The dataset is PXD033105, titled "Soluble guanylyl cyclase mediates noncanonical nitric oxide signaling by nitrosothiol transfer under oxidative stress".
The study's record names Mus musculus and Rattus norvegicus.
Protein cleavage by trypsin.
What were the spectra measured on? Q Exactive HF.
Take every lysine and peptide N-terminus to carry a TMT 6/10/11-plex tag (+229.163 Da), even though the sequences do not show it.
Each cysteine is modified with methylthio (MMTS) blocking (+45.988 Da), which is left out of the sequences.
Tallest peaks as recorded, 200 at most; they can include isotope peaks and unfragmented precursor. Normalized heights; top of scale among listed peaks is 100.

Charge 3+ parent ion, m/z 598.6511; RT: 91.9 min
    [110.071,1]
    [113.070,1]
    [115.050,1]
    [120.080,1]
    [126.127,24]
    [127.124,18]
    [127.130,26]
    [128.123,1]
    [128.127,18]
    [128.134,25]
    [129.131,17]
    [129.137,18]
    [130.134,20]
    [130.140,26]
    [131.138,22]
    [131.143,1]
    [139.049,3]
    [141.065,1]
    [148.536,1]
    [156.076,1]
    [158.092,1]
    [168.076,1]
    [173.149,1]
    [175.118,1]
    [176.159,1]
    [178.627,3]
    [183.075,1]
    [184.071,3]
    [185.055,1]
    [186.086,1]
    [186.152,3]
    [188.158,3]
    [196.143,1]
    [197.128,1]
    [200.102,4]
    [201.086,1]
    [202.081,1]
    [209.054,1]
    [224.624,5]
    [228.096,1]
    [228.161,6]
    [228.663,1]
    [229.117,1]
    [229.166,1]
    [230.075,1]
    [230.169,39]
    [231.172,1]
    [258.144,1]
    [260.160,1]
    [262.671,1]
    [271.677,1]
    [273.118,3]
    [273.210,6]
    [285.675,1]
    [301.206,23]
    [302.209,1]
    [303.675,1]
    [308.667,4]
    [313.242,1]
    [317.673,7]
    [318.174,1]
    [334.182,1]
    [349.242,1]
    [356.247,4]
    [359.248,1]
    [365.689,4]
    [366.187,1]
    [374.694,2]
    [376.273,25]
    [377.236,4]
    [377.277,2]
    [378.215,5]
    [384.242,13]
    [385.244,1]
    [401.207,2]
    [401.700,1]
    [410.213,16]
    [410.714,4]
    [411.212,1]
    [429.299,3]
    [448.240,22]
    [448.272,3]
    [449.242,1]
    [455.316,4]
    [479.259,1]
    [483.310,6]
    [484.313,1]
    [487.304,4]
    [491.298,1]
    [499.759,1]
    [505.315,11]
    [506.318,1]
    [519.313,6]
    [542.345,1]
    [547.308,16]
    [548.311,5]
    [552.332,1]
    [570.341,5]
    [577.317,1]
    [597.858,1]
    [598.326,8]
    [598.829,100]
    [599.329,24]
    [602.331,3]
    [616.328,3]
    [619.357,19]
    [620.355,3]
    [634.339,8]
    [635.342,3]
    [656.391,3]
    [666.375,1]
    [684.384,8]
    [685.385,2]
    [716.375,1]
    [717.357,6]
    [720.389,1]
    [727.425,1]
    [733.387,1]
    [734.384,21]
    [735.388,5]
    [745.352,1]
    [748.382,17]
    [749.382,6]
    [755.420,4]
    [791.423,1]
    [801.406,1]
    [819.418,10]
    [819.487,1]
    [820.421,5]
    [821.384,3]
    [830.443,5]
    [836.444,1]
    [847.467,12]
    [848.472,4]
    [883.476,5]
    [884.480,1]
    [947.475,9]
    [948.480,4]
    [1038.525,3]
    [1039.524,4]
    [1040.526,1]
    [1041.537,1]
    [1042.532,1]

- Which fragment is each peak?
  - 376.273: y1 +K
- 505.315: y2 +E
- 619.357: y3 +N
- 734.384: y4 +D
- 847.467: y5 +L
- 301.206: b1 +A
- 448.240: b2 +M[Oxidation]
- 547.308: b3 +V
- 634.339: b4 +S
- 748.382: b5 +N
- 819.418: b6 +A
- 947.475: b7 +Q
- 359.248: y1-NH3
- 487.304: y2-H2O
- 602.331: y3-NH3
- 716.375: y4-H2O
- 717.357: y4-NH3
- 830.443: y5-NH3
- 479.259: y6-H2O++
- 384.242: b2-CH4SO
- 483.310: b3-CH4SO
- 570.341: b4-CH4SO
- 616.328: b4-H2O
- 684.384: b5-CH4SO
- 755.420: b6-CH4SO
- 801.406: b6-H2O
- 883.476: b7-CH4SO
- 273.210: a1
- 519.313: a3
- 720.389: a5
- 791.423: a6
- 577.317: precursor-CH4SO+++
- 158.092: int NA-CO
- 184.071: int SN-H2O
- 186.086: int NA
- 200.102: int AQ
- 202.081: int SN
- 229.117: int LD
- 230.075: int DN
- 273.118: int SNA
- 230.169: tag ion
- 126.127: reporter
- 127.124: reporter
- 127.130: reporter
- 128.123: reporter
- 128.127: reporter
- 128.134: reporter
- 129.131: reporter
- 129.137: reporter
- 130.134: reporter
- 130.140: reporter
- 131.138: reporter
- 131.143: reporter
- 231.172: tag ion iso1
- 302.209: b1 iso1
- 377.277: y1 iso1
- 385.244: b2-CH4SO iso1
- 449.242: b2 iso1
- 484.313: b3-CH4SO iso1
- 506.318: y2 iso1
- 548.311: b3 iso1
- 620.355: y3 iso1
- 635.342: b4 iso1
- 685.385: b5-CH4SO iso1
- 735.388: y4 iso1
- 749.382: b5 iso1
- 820.421: b6 iso1
- 848.472: y5 iso1
- 884.480: b7-CH4SO iso1
- 948.480: b7 iso1

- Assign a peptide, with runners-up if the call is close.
  AM[Oxidation]VSNAQLDNEK
ID confidence: 99%
Lower-ranked matches: none close

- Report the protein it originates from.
  Leucine-rich repeat flightless-interacting protein 1 (Lrrfip1, Q3UZ39, Mus musculus), residues 118 to 129; it is shared, with other genes numbering 4.

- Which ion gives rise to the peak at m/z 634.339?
  m/z 634.339 is assigned as b4, that is, the first 4 residues (AMVS), charge 1+.

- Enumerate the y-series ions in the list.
  y1, y2, y3, y4 and y5.